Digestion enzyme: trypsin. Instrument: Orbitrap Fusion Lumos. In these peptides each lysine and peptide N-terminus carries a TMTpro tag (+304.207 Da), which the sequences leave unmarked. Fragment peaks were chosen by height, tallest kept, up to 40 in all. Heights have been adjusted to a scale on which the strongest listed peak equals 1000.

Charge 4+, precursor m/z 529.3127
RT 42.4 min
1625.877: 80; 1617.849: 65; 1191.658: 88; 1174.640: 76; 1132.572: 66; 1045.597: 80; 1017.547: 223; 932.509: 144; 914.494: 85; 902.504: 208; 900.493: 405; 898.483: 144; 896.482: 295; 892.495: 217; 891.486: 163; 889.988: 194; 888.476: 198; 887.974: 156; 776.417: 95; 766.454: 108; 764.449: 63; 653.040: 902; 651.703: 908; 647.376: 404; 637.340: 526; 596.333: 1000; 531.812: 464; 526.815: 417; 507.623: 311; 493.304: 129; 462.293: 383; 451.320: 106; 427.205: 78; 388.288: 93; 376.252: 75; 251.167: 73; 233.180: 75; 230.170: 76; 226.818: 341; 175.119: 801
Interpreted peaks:
175.119,y1
376.252,b1
427.205,y3
462.293,b3^2
493.304,b8^3
526.815,b4^2
531.812,y9^2
596.333,y10^2
637.340,y5
647.376,b12^3
776.417,y6-NH3
932.509,y8-NH3
1045.597,y9-NH3
1174.640,y10-NH3
1191.658,y10
Candidate peptides:
1) AKN[Deamidated]EIGVRPLHDR (confidence 99%)
Theoretical neutral mass: 2113.2253 Da
Precursor mass error: -1.7 ppm
Bonds covered: 6 of 12
Precursor neutral mass: 2113.222 Da